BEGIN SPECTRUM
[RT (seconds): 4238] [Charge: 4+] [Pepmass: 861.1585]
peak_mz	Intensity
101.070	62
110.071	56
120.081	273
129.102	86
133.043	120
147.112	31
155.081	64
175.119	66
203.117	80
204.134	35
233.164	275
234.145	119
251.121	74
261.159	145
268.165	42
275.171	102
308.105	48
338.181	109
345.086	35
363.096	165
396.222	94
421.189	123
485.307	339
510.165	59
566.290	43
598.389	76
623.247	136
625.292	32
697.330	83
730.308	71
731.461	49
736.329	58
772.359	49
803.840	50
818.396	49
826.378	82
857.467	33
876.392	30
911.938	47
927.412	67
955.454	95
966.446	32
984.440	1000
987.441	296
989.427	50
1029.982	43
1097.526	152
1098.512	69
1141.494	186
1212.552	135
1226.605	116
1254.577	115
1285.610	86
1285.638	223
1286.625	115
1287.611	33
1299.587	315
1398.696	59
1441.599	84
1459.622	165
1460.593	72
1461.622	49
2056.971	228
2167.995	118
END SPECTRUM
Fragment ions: y1 147.112, y2 234.145, y7 731.461, b17^2+ 989.427, y1-18 129.102, Imm-Q 101.070, Imm-H 110.071, Imm-F 120.081, Imm-C(cam) 133.043
Shortlist:
  KESEGC(+57.02)DC(+57.02)LQGFQLTHSLGGGTGSGM(+15.99)GTLLISK [60%]
  anything else [40%]
Observed mass: 3440.605 Da
Probably co-isolated: IFC(+57.02)SDIGTEMEVYR/2 at m/z 860.39, with y1 175.119, b2 261.159, y2 338.181, b3 421.189, y4 566.290, b5 623.247, y5 697.330, b6 736.329, y6 826.378, y8 984.440, y9 1097.526, y10 1212.552, y11 1299.587, y12 1459.622

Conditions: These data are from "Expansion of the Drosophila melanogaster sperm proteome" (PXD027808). The sample was obtained from Drosophila melanogaster. Conditions of this sample: strain: w1118; material: sperm from seminal vesicles; time: 7 days old; medium: cornmeal medium. Enzymatic digestion was performed using trypsin. The measurements were made on Q Exactive.